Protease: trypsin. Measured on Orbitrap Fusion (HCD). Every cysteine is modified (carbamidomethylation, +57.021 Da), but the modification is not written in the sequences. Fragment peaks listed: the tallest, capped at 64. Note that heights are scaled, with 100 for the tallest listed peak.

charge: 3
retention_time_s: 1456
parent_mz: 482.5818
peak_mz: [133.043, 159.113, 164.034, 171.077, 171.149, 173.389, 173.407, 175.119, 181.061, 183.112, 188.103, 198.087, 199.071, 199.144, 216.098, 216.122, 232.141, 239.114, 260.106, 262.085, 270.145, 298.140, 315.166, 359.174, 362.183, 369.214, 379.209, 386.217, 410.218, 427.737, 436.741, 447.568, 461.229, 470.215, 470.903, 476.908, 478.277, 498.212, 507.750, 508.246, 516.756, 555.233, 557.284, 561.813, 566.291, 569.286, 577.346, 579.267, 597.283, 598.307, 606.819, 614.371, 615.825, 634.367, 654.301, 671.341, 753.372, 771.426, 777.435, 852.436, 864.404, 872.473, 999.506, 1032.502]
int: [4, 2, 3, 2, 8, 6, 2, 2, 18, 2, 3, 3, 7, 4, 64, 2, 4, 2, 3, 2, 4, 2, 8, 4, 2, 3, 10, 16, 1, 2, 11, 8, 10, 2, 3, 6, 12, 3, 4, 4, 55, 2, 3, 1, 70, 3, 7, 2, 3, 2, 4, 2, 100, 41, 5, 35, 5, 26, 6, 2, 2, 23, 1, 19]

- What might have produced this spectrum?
  #1 SQVVCTHGVVFGR: confident

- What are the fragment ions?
  175.119 (y1); 232.141 (y2); 379.209 (y3); 478.277 (y4); 577.346 (y5); 634.367 (y6); 771.426 (y7); 386.217 (y7^2); 872.473 (y8); 436.741 (y8^2); 1032.502 (y9); 516.756 (y9^2); 566.291 (y10^2); 615.825 (y11^2); 216.098 (b2); 315.166 (b3); 362.183 (y3-17); 427.737 (y8-18^2); 507.750 (y9-18^2); 508.246 (y9-17^2); 557.284 (y10-18^2); 606.819 (y11-18^2); 671.341 (y12-17^2); 198.087 (b2-18); 199.071 (b2-17); 298.140 (b3-17); 188.103 (a2); 476.908 (prec-17^3); 171.149 (int VV-28); 199.144 (int VV); 239.114 (int TH); 260.106 (int VC); 262.085 (int CT); 359.174 (int VVC); 498.212 (int VCTH); 133.043 (immonium C(cam))

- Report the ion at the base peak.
  What appears at m/z 615.825 is y11^2, namely the last 11 residues (VVCTHGVVFGR), charge 2+.

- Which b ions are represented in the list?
  b2 and b3.